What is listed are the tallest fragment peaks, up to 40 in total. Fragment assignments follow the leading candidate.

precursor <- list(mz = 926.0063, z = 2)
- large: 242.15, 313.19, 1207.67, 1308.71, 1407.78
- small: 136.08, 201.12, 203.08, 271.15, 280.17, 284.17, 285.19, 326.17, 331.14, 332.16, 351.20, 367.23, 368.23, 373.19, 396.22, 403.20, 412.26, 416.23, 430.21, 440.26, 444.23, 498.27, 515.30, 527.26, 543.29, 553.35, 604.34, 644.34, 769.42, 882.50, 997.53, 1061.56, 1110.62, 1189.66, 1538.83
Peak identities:
1207.67	y(11)
1308.71	y(12)
313.19	b(4)
242.15	b(3)
1407.78	y(13)
444.23	b(5)
416.23	a(5)
553.35	y(5)
1538.83	y(14)
543.29	b(6)
440.26	y(4)
284.17	y(2)
604.34	y(11)++
285.19	a(4)
515.30	a(6)
997.53	y(9)
882.50	y(8)
769.42	y(7)
332.16	internal MVT
1189.66	y(11)-H2O
644.34	b(7)
373.19	internal GLAM
203.08	internal AM
201.12	internal VT
1110.62	y(10)
403.20	internal AMVT
326.17	internal PID
Matches:
* AGLAMVTPIDITDLGVHK	firm, 99%
PTMs: none | Formula: C82H139N21O25S | Intensity explained: 84% | Protein match: Putative agmatinase (NVIE_008350, A0A060HHL2) | Protein positions: 175-192 | Organism: Nitrososphaera viennensis | Measured neutral mass: 1849.998 Da

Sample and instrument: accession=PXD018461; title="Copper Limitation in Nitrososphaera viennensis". Species of origin: Nitrososphaera viennensis EN76. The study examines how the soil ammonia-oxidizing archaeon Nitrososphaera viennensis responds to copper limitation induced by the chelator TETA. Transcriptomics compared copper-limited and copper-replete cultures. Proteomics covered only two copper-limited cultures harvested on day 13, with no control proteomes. The protease used was trypsin. The instrument was Q Exactive Plus. Note that fragments of known charge are reported as if singly charged.